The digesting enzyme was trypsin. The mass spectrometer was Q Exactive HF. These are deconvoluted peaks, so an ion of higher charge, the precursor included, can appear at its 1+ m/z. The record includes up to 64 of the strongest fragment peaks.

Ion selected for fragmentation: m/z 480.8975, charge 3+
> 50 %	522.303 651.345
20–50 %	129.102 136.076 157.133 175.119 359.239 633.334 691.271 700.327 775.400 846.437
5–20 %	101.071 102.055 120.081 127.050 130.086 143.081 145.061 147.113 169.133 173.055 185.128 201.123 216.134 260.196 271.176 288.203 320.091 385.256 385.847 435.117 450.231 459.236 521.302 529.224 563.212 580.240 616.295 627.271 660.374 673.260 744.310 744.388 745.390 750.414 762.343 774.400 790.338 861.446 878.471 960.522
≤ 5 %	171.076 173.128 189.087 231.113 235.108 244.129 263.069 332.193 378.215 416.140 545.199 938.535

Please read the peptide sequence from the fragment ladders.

Given a precursor m/z of 480.8975 and a charge of 3+, the neutral mass equals 1439.671 Da.

y ions: C-terminus first, starting mass water plus a proton (19.018):
y1 175.119: +156.101 = R
y2 288.203: +113.084 = L/I
y3 359.239: +71.036 = A
y4 522.303: +163.064 = Y
y5 651.345: +129.042 = E
y6 750.414: +99.069 = V
y7 878.471: +128.057 = Q
What is left from the last y ion to MH+: 562.21 = a stretch of undetermined residues

b ladder, read from the N-terminal end, beginning with a proton (1.007):
b2 173.055: +172.048 = a mass that would fit D + G
b3 320.091: +147.036 = M(+15.99)
b4 435.117: +115.026 = D
b5 563.212: +128.095 = K
b6 691.271: +128.059 = Q
b7 790.338: +99.067 = V

From these steps alone: [172.048]M(ox)DKQVEYALR. Mass does not tell L from I, so L stands for either.

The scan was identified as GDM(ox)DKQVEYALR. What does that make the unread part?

172.048: GD, 172.048 by calculation
The whole peptide comes to 1439.671 Da, against 1439.671 measured.

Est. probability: 0.99
Peak labels:
175.119 → y1
288.203 → y2
359.239 → y3
522.303 → y4
651.345 → y5
750.414 → y6
878.471 → y7
173.055 → b2
320.091 → b3
435.117 → b4
563.212 → b5
691.271 → b6
790.338 → b7
271.176 → y2-NH3
633.334 → y5-H2O
861.446 → y7-NH3
545.199 → b5-H2O
627.271 → b6-CH4SO
673.260 → b6-H2O
145.061 → a2
762.343 → a7
157.133 → internal AL-CO
185.128 → internal AL
216.134 → internal DK-CO
235.108 → internal YA
244.129 → internal DK
263.069 → internal DM(ox)
101.071 → Q immonium
102.055 → E immonium
136.076 → Y immonium